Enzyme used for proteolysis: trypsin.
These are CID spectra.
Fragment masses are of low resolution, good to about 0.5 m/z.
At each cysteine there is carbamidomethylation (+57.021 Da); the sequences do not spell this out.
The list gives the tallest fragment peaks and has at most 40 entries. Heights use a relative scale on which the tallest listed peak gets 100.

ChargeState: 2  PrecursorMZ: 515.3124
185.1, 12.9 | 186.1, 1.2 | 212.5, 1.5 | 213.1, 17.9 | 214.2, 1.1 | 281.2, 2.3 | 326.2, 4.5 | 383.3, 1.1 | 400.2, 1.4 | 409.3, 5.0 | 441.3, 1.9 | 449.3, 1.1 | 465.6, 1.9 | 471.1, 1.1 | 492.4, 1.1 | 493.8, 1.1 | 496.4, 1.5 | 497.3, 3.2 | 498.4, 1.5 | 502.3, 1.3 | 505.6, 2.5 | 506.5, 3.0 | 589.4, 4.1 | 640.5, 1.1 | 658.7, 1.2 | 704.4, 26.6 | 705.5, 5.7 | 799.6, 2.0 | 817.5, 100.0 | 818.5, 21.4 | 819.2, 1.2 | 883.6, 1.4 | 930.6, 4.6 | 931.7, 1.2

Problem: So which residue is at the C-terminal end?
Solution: Lysine, written K.

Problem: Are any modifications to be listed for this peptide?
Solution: No modifications to list.

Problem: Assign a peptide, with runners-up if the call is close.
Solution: LVIDDTLIK - very high, 98%

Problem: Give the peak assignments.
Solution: a2 (185.1), b2 (213.1), b3 (326.2), y7²⁺ (409.3), b4 (441.3), precursor-H2O²⁺ (506.5), y5 (589.4), y6 (704.4), y6 isotope (705.5), y7-H2O (799.6), y7 (817.5), y7 isotope (818.5)

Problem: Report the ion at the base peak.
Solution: What appears at m/z 817.5 is y7, namely the last 7 residues (IDDTLIK), charge 1+.

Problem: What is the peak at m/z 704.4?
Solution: m/z 704.4 is y6: the last 6 residues (DDTLIK), charge 1+.

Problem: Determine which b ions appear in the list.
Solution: b2, b3 and b4.